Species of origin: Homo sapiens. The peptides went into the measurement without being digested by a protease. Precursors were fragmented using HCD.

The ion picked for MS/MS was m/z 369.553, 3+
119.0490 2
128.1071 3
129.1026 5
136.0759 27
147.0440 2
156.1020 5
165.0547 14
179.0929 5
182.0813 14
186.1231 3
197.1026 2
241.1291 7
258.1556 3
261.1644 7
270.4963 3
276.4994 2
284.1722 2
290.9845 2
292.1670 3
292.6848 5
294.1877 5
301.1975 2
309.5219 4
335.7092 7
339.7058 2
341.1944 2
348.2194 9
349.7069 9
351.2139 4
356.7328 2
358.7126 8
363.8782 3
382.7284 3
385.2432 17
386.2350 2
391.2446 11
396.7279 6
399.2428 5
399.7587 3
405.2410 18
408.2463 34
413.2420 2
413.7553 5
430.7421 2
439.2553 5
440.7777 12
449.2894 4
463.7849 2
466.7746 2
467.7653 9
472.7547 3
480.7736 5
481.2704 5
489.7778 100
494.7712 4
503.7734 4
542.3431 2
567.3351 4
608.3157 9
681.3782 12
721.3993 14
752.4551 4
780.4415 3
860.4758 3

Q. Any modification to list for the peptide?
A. No reportable modification.

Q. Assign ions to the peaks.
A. y8++ (489.7778); immonium Y (136.0759); b7-NH3++ (405.2410); y6 (721.3993); y1 (182.0813); b6-NH3++ (348.2194); y5 (608.3157); y7++ (439.2553); b7++ (413.7553); y8-H2O++ (480.7736); parent-NH3+++ (363.8782); int. TR (258.1556); y7-NH3 (860.4758); b6++ (356.7328); y7-NH3++ (430.7421)

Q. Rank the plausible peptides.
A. KTRLGRNVY 0.99

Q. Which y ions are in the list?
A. y1, y5, y6, y7 and y8.